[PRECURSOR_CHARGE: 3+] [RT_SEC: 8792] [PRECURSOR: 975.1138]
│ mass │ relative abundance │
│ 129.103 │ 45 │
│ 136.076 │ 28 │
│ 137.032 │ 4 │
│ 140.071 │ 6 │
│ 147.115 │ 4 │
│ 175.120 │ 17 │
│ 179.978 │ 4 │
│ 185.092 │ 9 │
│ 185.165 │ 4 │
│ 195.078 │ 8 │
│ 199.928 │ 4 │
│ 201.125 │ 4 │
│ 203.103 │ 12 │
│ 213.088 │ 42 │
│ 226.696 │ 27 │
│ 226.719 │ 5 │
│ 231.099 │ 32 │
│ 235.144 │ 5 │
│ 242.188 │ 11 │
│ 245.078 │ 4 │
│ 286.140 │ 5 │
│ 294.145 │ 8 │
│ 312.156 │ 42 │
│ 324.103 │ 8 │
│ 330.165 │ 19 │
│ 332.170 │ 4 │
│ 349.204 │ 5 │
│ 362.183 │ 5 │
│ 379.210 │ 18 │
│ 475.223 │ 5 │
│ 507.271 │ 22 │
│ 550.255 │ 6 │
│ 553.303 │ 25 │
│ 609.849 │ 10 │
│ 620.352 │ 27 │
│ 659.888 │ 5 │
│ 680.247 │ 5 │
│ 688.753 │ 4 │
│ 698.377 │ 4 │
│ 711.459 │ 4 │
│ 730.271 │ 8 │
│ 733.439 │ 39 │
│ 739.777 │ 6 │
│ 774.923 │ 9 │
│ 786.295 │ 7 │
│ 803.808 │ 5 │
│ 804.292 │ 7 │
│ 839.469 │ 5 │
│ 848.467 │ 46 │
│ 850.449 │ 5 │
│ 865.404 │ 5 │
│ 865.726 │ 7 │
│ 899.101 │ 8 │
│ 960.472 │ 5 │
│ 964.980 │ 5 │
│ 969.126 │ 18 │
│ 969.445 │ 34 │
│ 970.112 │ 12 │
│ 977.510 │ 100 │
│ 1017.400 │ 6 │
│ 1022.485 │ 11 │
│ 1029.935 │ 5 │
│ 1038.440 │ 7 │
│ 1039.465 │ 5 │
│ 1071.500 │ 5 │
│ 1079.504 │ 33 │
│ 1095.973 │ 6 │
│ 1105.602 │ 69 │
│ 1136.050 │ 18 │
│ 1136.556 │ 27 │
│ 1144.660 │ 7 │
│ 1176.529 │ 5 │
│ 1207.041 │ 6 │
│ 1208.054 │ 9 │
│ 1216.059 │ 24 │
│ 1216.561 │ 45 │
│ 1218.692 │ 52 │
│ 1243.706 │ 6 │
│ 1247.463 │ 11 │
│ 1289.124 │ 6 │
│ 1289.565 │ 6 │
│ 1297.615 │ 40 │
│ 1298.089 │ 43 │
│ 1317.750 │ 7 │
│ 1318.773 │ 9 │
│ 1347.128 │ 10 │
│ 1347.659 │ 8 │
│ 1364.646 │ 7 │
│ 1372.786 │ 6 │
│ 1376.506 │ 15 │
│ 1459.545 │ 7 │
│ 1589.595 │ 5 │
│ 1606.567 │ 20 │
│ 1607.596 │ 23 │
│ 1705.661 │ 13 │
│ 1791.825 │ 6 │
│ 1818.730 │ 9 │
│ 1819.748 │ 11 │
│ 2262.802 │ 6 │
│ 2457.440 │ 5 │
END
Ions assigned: y1 175.120, y3 379.210, y4 507.271, y5 620.352, y6 733.439, y7 848.467, y8 977.510, y9 1105.602, y9++ 553.303, y10 1218.692, y10++ 609.849, y11 1317.750, y16++ 964.980, y17++ 1022.485, y18++ 1079.504, y19++ 1136.050, y20++ 1216.059, y21+++ 865.404, y22++ 1347.128, b2 231.099, b3 330.165, b10 1247.463, b11 1376.506, b13 1606.567, b14 1705.661, b15 1818.730, b17++ 1038.440, b18++ 1095.973, y3-NH3 362.183, y8-NH3 960.472, y20-H2O++ 1207.041, b2-H2O 213.088, b3-H2O 312.156, b4-H2O 475.223, b12-H2O 1459.545, b17-NH3++ 1029.935, a2 203.103, precursor-H2O+++ 969.126, precursor-NH3+++ 969.445, internal TV 201.125, internal LK 242.188, internal DE 245.078, internal YC[Carbamidomethyl] 324.103, immonium Y 136.076, y19++ 13C 1136.556, y20++ 13C 1216.561, b15 13C 1819.748
Best candidate: ETVYC[Carbamidomethyl]LNDDDETEVLKEDIIQGFR and a sodium ion in place of a proton (+21.982 Da), position not fixed by the fragments - good, 90%
Species: Homo sapiens

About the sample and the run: Organism(s): Homo sapiens. Conditions of this sample: strain: HEK293T; material: nuclear extract; extract: pull-down with biotinylated G4-containing core promoter DNA; treatment: TMPyP4; dose: 20 µM. The sample was digested using trypsin. Instrument and fragmentation method: Orbitrap Exploris 480, HCD.